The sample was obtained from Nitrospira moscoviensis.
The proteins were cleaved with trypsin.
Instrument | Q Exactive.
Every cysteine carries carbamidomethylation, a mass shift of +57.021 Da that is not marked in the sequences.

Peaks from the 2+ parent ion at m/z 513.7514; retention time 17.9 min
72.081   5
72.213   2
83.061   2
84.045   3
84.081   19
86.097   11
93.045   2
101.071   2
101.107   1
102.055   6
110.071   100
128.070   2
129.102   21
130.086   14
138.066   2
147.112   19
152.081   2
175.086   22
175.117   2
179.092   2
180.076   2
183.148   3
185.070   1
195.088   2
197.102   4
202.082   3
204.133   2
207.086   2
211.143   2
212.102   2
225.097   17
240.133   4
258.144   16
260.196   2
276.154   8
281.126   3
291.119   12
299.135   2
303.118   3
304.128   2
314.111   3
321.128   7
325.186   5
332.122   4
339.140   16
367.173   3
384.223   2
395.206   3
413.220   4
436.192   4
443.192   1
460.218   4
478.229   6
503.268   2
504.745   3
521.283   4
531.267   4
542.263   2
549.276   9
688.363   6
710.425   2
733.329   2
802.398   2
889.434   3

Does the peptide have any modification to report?
Yes. On the peptide: oxidation on W6.

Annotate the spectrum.
110.071 is imm(H), 129.102 is y1-H2O, 84.081 is imm(K-NH3), 147.112 is y1, 225.097 is b2, 339.140 is b3, 258.144 is y2-H2O, 130.086 is y1-NH3, 86.097 is imm(L/I), 549.276 is b5, 276.154 is y2, 321.128 is b3-H2O, 478.229 is y3, 688.363 is y5, 102.055 is imm(E), 325.186 is NPL internal, 521.283 is a5, 460.218 is y3-H2O, 436.192 is b4, 332.122 is W[+15.9949]E internal, 531.267 is b5-H2O, 197.102 is a2, 202.082 is SN internal, 889.434 is y7, 314.111 is W[+15.9949]E-H2O internal, 183.148 is PL-CO internal, 367.173 is b6-H2O 2+, 84.045 is imm(E-H2O), 504.745 is parent-H2O 2+, 299.135 is SNP internal, 211.143 is PL internal, 304.128 is W[+15.9949]E-CO internal, 542.263 is PLW[+15.9949]E internal, 207.086 is b2-H2O, 212.102 is NP internal, 802.398 is y6, 101.107 is imm(K)

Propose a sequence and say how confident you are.
HSNPLW[+15.9949]EK
Confidence: 0.90